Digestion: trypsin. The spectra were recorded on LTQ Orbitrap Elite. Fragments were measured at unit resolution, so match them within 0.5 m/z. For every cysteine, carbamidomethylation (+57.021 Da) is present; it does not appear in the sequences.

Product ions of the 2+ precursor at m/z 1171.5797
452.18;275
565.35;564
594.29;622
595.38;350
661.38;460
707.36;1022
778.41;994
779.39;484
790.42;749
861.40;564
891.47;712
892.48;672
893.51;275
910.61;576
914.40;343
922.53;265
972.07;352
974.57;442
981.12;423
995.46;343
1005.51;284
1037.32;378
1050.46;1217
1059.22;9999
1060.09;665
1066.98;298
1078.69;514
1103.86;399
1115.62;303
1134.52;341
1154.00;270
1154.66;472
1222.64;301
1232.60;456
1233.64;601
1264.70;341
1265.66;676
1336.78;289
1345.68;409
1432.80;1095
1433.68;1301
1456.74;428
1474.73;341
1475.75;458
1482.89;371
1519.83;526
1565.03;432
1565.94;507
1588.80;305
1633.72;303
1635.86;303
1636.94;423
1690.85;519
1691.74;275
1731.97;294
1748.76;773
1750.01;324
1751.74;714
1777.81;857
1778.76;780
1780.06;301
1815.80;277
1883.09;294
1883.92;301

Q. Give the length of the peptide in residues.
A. 24 residues.

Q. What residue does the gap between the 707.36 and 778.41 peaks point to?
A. Gap 71.05: alanine (A), residue mass 71.04.

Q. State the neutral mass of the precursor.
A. (m/z − 1.00728) × 2 = 2341.145 Da.

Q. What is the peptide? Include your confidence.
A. {"PIIGAISGNSPAGGCVLALGCDSR": 0.99}

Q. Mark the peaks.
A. b6 at 565.35, y5 at 594.29, y6 at 707.36, y7 at 778.41, y7 isotope at 779.39, y8 at 891.47, b10 at 910.61, b12 at 1078.69, y12 at 1264.70, y14 at 1432.80, b16-H2O at 1433.68, y15 at 1519.83, y16 at 1633.72, b18 at 1635.86, y17 at 1690.85, y17 isotope at 1691.74, b19-NH3 at 1731.97, y18 at 1777.81, y18 isotope at 1778.76

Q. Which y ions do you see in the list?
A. y5, y6, y7, y8, y12, y14, y15, y16, y17 and y18.

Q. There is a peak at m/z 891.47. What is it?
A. m/z 891.47: y8, the last 8 residues (LALGCDSR), charge 1+.